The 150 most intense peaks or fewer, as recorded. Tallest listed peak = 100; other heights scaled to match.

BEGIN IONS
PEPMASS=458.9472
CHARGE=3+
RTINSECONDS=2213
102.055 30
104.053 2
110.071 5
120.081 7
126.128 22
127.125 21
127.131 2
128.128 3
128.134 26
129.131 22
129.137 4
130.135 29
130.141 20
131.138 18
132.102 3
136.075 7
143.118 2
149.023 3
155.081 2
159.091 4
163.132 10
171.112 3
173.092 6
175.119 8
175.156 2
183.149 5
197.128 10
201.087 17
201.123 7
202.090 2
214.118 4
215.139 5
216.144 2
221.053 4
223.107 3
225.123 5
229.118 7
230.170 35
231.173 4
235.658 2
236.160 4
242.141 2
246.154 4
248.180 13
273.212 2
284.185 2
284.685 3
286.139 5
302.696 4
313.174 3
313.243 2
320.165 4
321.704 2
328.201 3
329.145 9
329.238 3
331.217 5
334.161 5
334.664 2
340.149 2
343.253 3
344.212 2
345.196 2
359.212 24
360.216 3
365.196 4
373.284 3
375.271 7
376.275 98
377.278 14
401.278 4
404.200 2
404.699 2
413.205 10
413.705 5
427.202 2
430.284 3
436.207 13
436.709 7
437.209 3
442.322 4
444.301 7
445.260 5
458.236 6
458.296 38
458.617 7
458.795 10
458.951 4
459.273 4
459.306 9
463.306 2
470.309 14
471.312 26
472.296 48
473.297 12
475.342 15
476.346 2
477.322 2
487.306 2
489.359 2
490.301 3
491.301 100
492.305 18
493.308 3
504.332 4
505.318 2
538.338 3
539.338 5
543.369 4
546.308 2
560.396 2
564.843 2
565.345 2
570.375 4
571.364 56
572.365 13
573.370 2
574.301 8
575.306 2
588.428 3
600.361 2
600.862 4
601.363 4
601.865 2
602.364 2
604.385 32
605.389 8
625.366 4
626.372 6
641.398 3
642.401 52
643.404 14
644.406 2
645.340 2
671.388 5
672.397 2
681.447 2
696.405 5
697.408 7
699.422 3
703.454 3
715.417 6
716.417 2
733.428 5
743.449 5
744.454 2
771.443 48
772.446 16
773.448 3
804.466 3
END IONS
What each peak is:
m/z 376.275: y1
m/z 491.301: y2
m/z 246.154: y2++
m/z 604.385: y3
m/z 302.696: y3++
m/z 733.428: y4
m/z 804.466: y5
m/z 359.212: b1
m/z 472.296: b2
m/z 571.364: b3
m/z 642.401: b4
m/z 771.443: b5
m/z 715.417: y4-H2O
m/z 331.217: a1
m/z 444.301: a2
m/z 543.369: a3
m/z 743.449: a5
m/z 143.118: internal-VA-CO
m/z 171.112: internal-VA
m/z 173.092: internal-AE-CO
m/z 201.087: internal-AE
m/z 201.123: internal-LD-CO
m/z 229.118: internal-LD
m/z 102.055: imm. E
m/z 230.170: intact tag
m/z 126.128: reporter
m/z 127.125: reporter
m/z 127.131: reporter
m/z 128.128: reporter
m/z 128.134: reporter
m/z 129.131: reporter
m/z 129.137: reporter
m/z 130.135: reporter
m/z 130.141: reporter
m/z 131.138: reporter
m/z 202.090: internal-AE M+1
m/z 231.173: intact tag M+1
m/z 360.216: b1 M+1
m/z 377.278: y1 M+1
m/z 473.297: b2 M+1
m/z 492.305: y2 M+1
m/z 493.308: y2 M+2
m/z 572.365: b3 M+1
m/z 573.370: b3 M+2
m/z 605.389: y3 M+1
m/z 643.404: b4 M+1
m/z 644.406: b4 M+2
m/z 716.417: y4-H2O M+1
m/z 744.454: a5 M+1
m/z 772.446: b5 M+1
m/z 773.448: b5 M+2
Peptide candidates:
- (+229.16)-EIVAELDK(+229.16) (99%)
PTMs: a TMT 6/10/11-plex tag on the N-terminus and a TMT 6/10/11-plex tag on K8
Calculated monoisotopic mass: 1373.8172 Da
Mass error: +1.9 ppm
Matched intensity: 65%
Source protein: ATP-dependent protease ATPase subunit HslU (hslU, A0A6P1ZLK7)
Position in protein: 10-17
Protein's organism: Oceanidesulfovibrio marinus
Order taken from the database: none

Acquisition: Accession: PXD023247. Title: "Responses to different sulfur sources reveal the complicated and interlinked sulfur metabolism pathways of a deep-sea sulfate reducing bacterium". Organism(s): Oceanidesulfovibrio marinus. Recorded for this sample: run type: fraction series; strain: CS1; material: cells. Proteins were cut into peptides with trypsin. How were the spectra acquired? On Q Exactive Plus, using HCD.